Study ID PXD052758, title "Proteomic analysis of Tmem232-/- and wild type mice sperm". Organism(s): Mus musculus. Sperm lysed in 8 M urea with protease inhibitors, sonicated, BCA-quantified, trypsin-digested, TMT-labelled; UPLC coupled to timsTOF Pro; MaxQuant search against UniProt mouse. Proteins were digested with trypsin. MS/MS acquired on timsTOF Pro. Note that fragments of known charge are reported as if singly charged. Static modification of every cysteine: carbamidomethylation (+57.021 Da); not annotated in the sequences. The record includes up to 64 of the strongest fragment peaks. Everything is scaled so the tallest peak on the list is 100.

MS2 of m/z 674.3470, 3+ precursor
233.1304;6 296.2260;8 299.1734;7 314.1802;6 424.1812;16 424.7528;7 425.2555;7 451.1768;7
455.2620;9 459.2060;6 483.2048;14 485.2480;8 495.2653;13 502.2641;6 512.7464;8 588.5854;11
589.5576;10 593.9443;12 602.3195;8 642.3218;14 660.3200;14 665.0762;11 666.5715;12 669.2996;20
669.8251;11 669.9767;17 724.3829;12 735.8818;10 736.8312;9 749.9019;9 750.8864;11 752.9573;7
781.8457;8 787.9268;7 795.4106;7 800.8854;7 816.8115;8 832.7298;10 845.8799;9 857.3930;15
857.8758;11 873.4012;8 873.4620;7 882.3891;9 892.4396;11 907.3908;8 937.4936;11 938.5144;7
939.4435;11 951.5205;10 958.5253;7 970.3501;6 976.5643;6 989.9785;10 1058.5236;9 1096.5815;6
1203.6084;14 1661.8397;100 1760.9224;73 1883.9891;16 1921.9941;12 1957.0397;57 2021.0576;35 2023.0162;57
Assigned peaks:
- 495.2653: y4
- 602.3195: y12^2+
- 787.9268: y15^2+ +ENK
- 1661.8397: y16 +S
- 1760.9224: y17 +V
- 937.4936: y18^2+ +L
- 314.1802: y3-H2O
- 233.1304: a2
Proposed sequence: M(ox)LVSENKPGVGGDLLYGQK
Match confidence: 85%
Mods: oxidation on M1
Monoisotopic mass: 2020.0299 Da
Precursor mass error: -5.3 ppm
Explained intensity: 25%
Bonds covered: 6 of 18
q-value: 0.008
From protein: EF-hand domain-containing family member C2 (Efhc2, Q9D485)
Species: Mus musculus
Measured neutral mass: 2020.019 Da
Stretches of unproven order: E5-K7, P8-L15, Y16-K19